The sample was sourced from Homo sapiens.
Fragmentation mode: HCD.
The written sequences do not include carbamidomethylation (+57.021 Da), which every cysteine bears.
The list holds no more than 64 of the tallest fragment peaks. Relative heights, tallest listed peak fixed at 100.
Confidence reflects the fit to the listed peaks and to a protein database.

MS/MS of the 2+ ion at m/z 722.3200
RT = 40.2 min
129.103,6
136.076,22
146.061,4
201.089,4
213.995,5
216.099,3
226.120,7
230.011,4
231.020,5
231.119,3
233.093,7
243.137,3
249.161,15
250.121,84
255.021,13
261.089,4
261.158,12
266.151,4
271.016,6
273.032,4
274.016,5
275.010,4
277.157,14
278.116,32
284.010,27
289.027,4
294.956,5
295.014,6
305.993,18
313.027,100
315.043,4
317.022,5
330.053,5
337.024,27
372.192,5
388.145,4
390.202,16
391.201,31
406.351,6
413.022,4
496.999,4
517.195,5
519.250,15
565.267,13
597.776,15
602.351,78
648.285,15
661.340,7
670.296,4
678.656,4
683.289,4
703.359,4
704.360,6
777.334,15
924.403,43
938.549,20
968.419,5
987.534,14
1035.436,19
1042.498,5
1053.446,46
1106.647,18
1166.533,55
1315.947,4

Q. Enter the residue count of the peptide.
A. It contains 11 residues.

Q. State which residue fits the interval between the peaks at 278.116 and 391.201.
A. Here the gap is 113.085, a match for leucine or isoleucine (L/I) with its residue mass of 113.084.

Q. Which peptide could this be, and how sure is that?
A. NYLEFEEEENK
Posterior probability: 0.90
Alternative assignments: n/a

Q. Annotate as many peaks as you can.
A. 129.103 y1-H2O | 136.076 Y immonium | 243.137 internal LE | 249.161 internal YL-CO | 250.121 a2 | 261.089 b2-NH3 | 261.158 y2 | 277.157 internal YL | 278.116 b2 | 372.192 y3-H2O | 390.202 y3 | 391.201 b3 | 519.250 y4 | 648.285 y5 | 777.334 y6 | 924.403 y7 | 1035.436 y8-H2O | 1053.446 y8 | 1166.533 y9

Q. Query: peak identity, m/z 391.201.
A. The signal at m/z 391.201 corresponds to b3, namely the first 3 residues (NYL), charge 1+.

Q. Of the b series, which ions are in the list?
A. b2 and b3.

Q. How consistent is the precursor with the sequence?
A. Theoretical m/z = 722.3174, thus error = +3.7 ppm.